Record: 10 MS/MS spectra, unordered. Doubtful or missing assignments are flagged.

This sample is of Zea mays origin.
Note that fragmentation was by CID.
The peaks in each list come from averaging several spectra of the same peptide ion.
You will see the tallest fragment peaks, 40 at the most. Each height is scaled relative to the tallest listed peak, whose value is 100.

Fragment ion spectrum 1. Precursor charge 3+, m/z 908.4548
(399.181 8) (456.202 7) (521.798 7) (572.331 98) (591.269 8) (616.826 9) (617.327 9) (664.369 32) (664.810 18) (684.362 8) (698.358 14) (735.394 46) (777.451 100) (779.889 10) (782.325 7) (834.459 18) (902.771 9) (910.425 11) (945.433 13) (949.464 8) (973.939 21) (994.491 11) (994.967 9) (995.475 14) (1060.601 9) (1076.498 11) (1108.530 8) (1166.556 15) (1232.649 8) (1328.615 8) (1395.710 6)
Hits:
- HLLSNVLPSVDGYYGNC(cam)VYPGGLTK, fairly confident
PTMs: carbamidomethylation on C17; Formula: C123H187N31O37S; Intensity explained: 90%
Annotation: 399.181 (internal PSVD), 456.202 (internal PSVDG), 521.798 (b10-H2O^2), 572.331 (y6), 616.826 (b12^2), 617.327 (b12^2+i), 664.369 (b6), 664.810 (y12^2), 698.358 (b13^2), 735.394 (y7), 777.451 (b7), 779.889 (b14^2), 834.459 (y8), 902.771 (precursor-NH3^3), 945.433 (b17^2), 973.939 (y18^2), 994.491 (y9), 994.967 (b18^2), 995.475 (b18^2+i), 1060.601 (b10), 1076.498 (b19^2), 1108.530 (y10), 1232.649 (b12), 1328.615 (y12), 1395.710 (b13)

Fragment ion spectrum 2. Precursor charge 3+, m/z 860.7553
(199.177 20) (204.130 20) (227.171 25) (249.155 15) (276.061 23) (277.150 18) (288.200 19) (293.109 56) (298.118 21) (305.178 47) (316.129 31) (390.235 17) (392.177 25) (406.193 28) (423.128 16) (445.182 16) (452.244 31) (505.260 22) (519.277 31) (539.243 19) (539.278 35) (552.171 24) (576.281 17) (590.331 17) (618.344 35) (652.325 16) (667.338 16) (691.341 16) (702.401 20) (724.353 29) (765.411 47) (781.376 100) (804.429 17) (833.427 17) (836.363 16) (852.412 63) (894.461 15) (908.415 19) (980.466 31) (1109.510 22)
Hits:
- ILYEVFPMSFLMEQAGGQSFTGK, confident
PTMs: none; Formula: C119H178N26O34S2; Intensity explained: 78%
Annotation: 199.177 (a2), 204.130 (y2), 227.171 (b2), 249.155 (internal LY-CO), 277.150 (internal LY), 293.109 (internal YE), 298.118 (internal PMS-H2O), 305.178 (y3), 316.129 (internal PMS), 390.235 (b3), 392.177 (internal YEV), 406.193 (internal LYE), 452.244 (y4), 505.260 (internal LYEV), 519.277 (b4), 539.243 (internal YEVF), 539.278 (y5), 576.281 (internal PMSFL), 618.344 (b5), 667.338 (y6), 724.353 (y7), 765.411 (b6), 781.376 (y8), 852.412 (y9), 908.415 (y17^2), 980.466 (y10), 1109.510 (y11)

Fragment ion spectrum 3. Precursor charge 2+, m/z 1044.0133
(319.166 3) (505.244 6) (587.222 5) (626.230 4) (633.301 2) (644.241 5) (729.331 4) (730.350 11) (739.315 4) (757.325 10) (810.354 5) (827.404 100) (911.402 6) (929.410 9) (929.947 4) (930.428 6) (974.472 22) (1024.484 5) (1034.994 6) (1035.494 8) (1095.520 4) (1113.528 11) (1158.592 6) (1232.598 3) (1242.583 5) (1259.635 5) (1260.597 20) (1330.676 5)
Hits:
- LDGN(deam)GEGLATLAFPPGAWSGR, confident
PTMs: deamidation on N4; Formula: C93H139N25O30; Intensity explained: 100%
Annotation: 319.166 (y3), 505.244 (y4), 587.222 (b6), 626.230 (b7-H2O), 633.301 (y6), 644.241 (b7), 729.331 (a8), 730.350 (y7), 739.315 (b8-H2O), 757.325 (b8), 810.354 (b9-H2O), 827.404 (y8), 911.402 (b10-H2O), 929.410 (b10), 929.947 (y19^2), 930.428 (b10+i), 974.472 (y9), 1024.484 (b11-H2O), 1034.994 (precursor-H2O^2), 1035.494 (precursor-NH3^2), 1095.520 (b12-H2O), 1113.528 (b12), 1158.592 (y11), 1232.598 (a13), 1242.583 (b13-H2O), 1259.635 (y12), 1260.597 (b13), 1330.676 (y13)

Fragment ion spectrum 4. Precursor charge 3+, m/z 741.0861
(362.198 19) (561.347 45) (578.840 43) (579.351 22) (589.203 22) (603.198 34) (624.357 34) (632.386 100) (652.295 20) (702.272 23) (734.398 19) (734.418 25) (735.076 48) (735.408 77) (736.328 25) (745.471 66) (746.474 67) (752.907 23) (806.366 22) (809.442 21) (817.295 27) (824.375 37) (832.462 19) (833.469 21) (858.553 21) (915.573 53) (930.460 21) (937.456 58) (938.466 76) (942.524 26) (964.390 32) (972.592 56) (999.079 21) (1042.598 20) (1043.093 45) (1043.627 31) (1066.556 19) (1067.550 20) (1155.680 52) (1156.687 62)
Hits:
- HSLDAQ(deam)TALKPLIDLALSVSK, fairly confident
PTMs: deamidation on Q6; Formula: C99H169N25O32; Intensity explained: 38%
Annotation: 735.076 (precursor-H2O^3), 735.408 (precursor-NH3^3), 736.328 (b7-H2O), 752.907 (b14^2), 809.442 (b15^2), 832.462 (y8), 938.466 (b9), 942.524 (y18^2), 999.079 (y19^2), 1042.598 (y20^2), 1043.093 (y20^2+i), 1066.556 (b10), 1067.550 (b10+i), 1155.680 (y11), 1156.687 (y11+i)

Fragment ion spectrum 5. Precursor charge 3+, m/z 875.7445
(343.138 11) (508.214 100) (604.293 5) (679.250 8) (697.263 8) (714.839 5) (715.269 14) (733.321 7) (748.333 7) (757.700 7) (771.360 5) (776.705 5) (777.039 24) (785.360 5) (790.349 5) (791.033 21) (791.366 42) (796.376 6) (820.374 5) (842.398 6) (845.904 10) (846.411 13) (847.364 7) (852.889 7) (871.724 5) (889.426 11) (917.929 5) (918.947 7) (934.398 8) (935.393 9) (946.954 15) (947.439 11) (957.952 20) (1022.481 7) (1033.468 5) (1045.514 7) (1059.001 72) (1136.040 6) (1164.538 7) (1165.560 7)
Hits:
- HSLPGWTVQ(deam)GHVEYVSGGPQPGGMF, leaning
- HSLPGWTVQGHVEYVSGGPQ(deam)PGGMF, doubtful
Positional isomers that this scan does not fully resolve.
Annotation under the best match: 343.138 (internal PGGM), 508.214 (y5), 733.321 (y7), 790.349 (y8), 846.411 (b15^2), 847.364 (y9), 934.398 (y10), 935.393 (y10+i), 946.954 (b18^2), 1033.468 (y11)

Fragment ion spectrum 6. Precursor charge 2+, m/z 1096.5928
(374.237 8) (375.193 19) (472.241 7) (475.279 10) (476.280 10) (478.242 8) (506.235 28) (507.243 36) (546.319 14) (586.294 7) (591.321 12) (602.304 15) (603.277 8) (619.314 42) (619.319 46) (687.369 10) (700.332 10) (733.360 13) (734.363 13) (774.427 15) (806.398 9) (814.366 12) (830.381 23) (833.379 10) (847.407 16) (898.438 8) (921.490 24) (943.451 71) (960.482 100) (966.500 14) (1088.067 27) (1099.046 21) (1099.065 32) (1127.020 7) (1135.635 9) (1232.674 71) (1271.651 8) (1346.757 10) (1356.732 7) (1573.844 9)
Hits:
- LFNMINNLPTIFEVATGVAK, confident
PTMs: none; Formula: C101H162N24O28S; Intensity explained: 70%
Annotation: 374.237 (y4), 375.193 (b3), 475.279 (y5), 478.242 (a4), 506.235 (b4), 546.319 (y6), 591.321 (a5), 602.304 (b5-NH3), 619.319 (b5), 687.369 (internal PTIFEV), 733.360 (b6), 774.427 (y8), 830.381 (b7-NH3), 847.407 (b7), 921.490 (y9), 943.451 (b8-NH3), 960.482 (b8), 966.500 (y18^2), 1088.067 (precursor-NH3^2), 1135.635 (y11), 1232.674 (y12), 1271.651 (b11), 1573.844 (y15)

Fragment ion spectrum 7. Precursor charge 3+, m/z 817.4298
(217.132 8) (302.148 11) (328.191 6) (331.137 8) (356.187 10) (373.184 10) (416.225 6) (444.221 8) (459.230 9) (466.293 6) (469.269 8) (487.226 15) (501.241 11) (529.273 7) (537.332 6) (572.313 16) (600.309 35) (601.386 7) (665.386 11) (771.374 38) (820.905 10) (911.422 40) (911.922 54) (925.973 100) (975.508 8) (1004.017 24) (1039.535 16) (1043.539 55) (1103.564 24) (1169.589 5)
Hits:
- IMGAAGVPLVPGYHGADQDVELLK, fairly confident
PTMs: none; Formula: C110H176N28O33S; Intensity explained: 60%
Annotation: 217.132 (a2), 302.148 (b3), 331.137 (internal MGAA), 373.184 (b4), 416.225 (a5), 444.221 (b5), 501.241 (b6), 572.313 (a7), 600.309 (b7), 601.386 (y5), 771.374 (y14^2), 820.905 (y15^2), 925.973 (y17^2), 975.508 (y18^2), 1004.017 (y19^2), 1039.535 (y20^2), 1103.564 (y22^2)

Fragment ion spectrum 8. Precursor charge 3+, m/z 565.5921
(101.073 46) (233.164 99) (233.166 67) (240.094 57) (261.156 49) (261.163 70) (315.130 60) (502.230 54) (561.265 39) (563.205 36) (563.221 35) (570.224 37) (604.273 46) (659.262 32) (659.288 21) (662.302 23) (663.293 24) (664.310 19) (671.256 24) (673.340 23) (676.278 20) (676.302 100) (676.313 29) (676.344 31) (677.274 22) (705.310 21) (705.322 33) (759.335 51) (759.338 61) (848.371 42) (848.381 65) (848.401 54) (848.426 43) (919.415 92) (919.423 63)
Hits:
- IFGDQDTAAATTGNQQG, fairly confident
PTMs: none; Formula: C69H107N21O29; Intensity explained: 46%
Annotation: 101.073 (Q immonium), 233.164 (a2), 261.163 (b2), 315.130 (y3-NH3), 561.265 (b5), 604.273 (y6), 659.262 (b6-NH3), 676.302 (b6), 705.322 (y7), 759.335 (b7-H2O), 848.381 (b8), 919.415 (b9)

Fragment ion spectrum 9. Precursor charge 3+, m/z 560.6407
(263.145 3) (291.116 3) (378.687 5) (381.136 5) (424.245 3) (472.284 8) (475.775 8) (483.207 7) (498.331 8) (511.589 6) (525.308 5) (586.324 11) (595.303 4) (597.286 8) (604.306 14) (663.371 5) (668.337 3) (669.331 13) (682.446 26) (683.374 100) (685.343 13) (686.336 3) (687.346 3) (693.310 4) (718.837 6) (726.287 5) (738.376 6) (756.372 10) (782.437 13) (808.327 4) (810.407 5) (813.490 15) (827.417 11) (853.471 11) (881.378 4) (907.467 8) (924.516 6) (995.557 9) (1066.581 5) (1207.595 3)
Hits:
- LASSSPAAAAAVPNPISR, fairly confident
PTMs: none; Formula: C72H122N22O24; Intensity explained: 55%
Annotation: 472.284 (y4), 586.324 (y5), 683.374 (y6), 685.343 (b8), 686.336 (b8+i), 738.376 (b9-H2O), 756.372 (b9), 782.437 (y7), 827.417 (b10), 853.471 (y8), 907.467 (y9-NH3), 924.516 (y9), 995.557 (y10), 1066.581 (y11)

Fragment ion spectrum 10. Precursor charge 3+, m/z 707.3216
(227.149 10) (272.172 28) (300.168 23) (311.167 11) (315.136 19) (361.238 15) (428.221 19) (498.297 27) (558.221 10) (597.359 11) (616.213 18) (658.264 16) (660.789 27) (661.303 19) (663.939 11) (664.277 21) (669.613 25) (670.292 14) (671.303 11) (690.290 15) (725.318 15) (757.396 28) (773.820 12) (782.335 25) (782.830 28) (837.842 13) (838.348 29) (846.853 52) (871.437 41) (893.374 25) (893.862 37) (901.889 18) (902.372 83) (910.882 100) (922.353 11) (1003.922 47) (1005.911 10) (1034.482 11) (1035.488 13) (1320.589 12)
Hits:
- IWQENEN(deam)GNYNC(cam)VHTLK, fairly confident
- IWQENENGN(deam)YNC(cam)VHTLK, doubtful
Positional isomers that this scan does not fully resolve.
PTMs: deamidation on N7 and carbamidomethylation on C12; Formula: C91H134N26O31S; Intensity explained: 78%
Annotation under the best match: 272.172 (a2), 300.168 (b2), 315.136 (internal WQ), 361.238 (y3), 428.221 (b3), 498.297 (y4), 558.221 (internal WQEN), 597.359 (y5), 660.789 (y11^2), 669.613 (y16^3), 671.303 (b5), 725.318 (y12^2), 757.396 (y6), 773.820 (y13-NH3^2), 782.335 (y13^2), 782.830 (y13^2+i), 837.842 (y14-H2O^2), 838.348 (y14-NH3^2), 846.853 (y14^2), 871.437 (y7), 901.889 (y15-H2O^2), 902.372 (y15-NH3^2), 910.882 (y15^2), 922.353 (b15-NH3^2), 1003.922 (y16^2), 1034.482 (y8), 1035.488 (y8+i), 1320.589 (y11)